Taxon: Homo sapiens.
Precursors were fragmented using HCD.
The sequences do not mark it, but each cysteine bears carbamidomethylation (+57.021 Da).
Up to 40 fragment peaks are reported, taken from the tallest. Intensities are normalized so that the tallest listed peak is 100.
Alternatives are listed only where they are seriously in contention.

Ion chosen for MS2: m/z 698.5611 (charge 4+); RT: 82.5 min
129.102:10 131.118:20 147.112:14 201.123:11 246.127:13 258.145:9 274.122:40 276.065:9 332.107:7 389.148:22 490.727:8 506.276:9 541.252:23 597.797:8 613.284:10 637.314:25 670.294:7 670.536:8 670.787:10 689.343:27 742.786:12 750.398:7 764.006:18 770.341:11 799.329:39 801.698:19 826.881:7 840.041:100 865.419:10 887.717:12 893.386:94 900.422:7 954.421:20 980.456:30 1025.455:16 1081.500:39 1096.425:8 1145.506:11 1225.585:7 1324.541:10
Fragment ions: 147.112 is y1 +K; 506.276 is y4 +CAK; 637.314 is y5 +M; 750.398 is y6 +I; 865.419 is y7 +D; 980.456 is y8 +D; 490.727 is y8 2+; 1081.500 is y9 +T; 541.252 is y9 2+; 597.797 is y10 2+ +I; 770.341 is y13 2+ +DDD; 826.881 is y14 2+ +L; 900.422 is y15 2+ +F; 1145.506 is y19 2+; 764.006 is y19 3+; 801.698 is y20 3+ +I; 840.041 is y21 3+ +D; 893.386 is y22 3+ +C; 670.294 is y22 4+; 274.122 is b2 +IC; 389.148 is b3 +D; 799.329 is b13 2+; 129.102 is y1-H2O; 246.127 is a2; 201.123 is internal-IS; 276.065 is internal-CD; 332.107 is internal-TDD
Top candidate: ICDISCDKFLDDDITDDIMCAKK
Chance of being right: 0.99
Molecular formula: C115H187N29O43S4 | Protein's organism: Homo sapiens | Neutral mass: 2790.215 Da | Residues whose order the peaks leave open: S5-K8, C20-K22